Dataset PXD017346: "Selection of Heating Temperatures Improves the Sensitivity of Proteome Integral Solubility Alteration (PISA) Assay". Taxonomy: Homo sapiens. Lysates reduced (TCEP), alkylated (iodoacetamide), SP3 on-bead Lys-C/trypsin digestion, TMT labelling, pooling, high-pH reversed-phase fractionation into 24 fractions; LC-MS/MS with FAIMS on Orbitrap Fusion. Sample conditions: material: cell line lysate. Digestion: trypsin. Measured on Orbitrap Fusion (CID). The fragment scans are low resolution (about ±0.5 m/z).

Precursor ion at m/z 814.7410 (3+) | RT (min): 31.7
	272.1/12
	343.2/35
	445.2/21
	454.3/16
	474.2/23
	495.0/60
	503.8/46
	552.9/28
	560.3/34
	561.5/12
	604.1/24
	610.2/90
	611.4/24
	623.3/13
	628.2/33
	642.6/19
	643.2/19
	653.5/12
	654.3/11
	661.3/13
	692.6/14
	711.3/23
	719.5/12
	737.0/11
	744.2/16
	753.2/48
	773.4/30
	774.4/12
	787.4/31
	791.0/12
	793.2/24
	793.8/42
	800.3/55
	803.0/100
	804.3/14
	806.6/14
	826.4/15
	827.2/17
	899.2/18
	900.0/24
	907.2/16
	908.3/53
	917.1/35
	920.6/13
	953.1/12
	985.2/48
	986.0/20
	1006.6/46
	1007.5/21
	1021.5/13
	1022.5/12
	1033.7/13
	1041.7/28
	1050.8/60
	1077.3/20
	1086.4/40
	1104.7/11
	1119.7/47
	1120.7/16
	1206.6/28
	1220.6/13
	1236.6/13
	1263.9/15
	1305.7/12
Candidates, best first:
* (tmt)-DLYANTVLSGGTT(-h2o)M(ox)YPGIADR (moderate, 65%)
* (tmt)-DLYANTVLSGGT(-h2o)TM(ox)YPGIADR (very low, 15%)
* (tmt)-DLYANTVLSGGTTM(ox)YPGIAD(-h2o)R (very low, 5%)
The doubt is over which residue is modified.
Assignments under the best match: y2-H2O 272.1, y4 474.2, y10-H2O++ 552.9, b10-H2O++ 623.3, y6 628.2, b11++ 661.3, b4 692.6, b12++ 711.3, b13++ 753.2, y7-H2O 773.4, y7-H2O M+1 774.4, b5 806.6, b14++ 826.4, b15-H2O++ 899.2, b15++ 908.3, b17++ 985.2, b7 1006.6, b7 M+1 1007.5, y9 1021.5, b18++ 1041.7, b19++ 1077.3, b8 1119.7, b8 M+1 1120.7, b9 1206.6, y12 1236.6